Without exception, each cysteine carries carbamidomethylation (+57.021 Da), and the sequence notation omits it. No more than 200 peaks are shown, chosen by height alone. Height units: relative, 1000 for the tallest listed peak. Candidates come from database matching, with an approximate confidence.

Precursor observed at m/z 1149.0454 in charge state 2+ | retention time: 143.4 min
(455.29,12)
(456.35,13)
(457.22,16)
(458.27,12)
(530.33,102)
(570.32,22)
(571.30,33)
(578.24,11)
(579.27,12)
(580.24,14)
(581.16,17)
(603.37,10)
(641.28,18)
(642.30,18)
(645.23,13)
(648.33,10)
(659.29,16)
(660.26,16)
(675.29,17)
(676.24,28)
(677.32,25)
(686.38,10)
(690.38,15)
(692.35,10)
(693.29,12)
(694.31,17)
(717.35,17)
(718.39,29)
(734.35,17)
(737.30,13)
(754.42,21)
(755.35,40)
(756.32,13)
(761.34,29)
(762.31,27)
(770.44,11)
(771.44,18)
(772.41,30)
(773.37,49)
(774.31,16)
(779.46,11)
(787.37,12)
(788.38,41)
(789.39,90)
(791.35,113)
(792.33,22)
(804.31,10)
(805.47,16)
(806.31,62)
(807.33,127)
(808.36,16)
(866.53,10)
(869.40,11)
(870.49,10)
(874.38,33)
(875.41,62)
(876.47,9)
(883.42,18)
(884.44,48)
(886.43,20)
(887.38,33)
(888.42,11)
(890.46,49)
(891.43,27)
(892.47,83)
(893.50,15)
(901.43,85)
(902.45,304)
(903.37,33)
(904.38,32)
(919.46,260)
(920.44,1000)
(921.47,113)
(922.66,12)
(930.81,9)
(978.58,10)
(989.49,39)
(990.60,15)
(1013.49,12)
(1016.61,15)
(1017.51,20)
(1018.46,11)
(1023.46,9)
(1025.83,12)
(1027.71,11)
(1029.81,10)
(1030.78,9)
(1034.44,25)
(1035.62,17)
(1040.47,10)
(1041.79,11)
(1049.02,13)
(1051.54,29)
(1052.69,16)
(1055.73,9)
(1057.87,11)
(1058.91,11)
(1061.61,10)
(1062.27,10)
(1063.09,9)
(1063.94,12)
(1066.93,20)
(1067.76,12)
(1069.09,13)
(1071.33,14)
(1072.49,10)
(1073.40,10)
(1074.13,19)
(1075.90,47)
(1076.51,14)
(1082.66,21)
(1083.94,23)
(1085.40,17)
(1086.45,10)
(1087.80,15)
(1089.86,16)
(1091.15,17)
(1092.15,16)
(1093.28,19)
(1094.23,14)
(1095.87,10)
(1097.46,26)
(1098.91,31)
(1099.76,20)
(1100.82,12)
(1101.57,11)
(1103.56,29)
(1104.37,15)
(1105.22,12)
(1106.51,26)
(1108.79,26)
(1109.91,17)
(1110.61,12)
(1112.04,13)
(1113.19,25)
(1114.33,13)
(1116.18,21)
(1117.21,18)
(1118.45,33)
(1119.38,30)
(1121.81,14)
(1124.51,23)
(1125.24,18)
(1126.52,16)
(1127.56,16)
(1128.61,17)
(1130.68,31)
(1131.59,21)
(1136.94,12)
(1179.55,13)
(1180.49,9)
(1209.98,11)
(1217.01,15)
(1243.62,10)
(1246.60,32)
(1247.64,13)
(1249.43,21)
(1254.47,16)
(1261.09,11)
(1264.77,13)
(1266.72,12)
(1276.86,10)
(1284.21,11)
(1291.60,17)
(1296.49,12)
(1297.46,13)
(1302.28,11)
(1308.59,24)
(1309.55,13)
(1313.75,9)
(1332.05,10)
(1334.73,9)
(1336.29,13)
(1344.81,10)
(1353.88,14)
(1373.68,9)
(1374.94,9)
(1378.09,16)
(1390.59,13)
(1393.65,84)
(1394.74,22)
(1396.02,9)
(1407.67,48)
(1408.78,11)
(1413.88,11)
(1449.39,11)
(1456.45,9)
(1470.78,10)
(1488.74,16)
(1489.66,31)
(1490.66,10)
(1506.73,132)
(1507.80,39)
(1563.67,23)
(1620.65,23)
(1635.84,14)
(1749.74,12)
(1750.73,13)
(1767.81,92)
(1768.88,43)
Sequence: GFNTNQEIFQEVVGGFPSQAQ
How sure: 90%
Next best: GFNTNQIEFQEVVGGFPSQAQ, 5%
Two adjacent residues could be the other way round.
Chemical formula: C102H149N27O34 | Error: +0.1 ppm | Species: Homo sapiens | Measured neutral mass: 2296.076 Da | Order taken from the database: G1-I8, V13-G14, P17-Q21
Assignments under the best match:
530.33	y5
677.32	y6
890.46	y9
989.49	y10
1118.45	y11
1246.60	y12
1393.65	y13
904.38	b8
1051.54	b9
1308.59	b11
1407.67	b12
1563.67	b14
1620.65	b15
1767.81	b16
886.43	b8-H2O
887.38	b8-NH3
1034.44	b9-NH3
791.35	b7 or y8
1506.73	y14 or b13
888.42	b8-NH3 13C
891.43	y9 13C
990.60	y10 13C
1035.62	b9-NH3 13C
1052.69	b9 13C
1247.64	y12 13C
1309.55	b11 13C
1394.74	y13 13C
1408.78	b12 13C
1768.88	b16 13C

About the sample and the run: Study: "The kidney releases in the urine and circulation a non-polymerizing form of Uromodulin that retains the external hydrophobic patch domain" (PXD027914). Biological source: Homo sapiens. The digest was prepared with chymotrypsin. These are CID spectra. Low-resolution MS/MS; allow 0.5 m/z on fragment masses.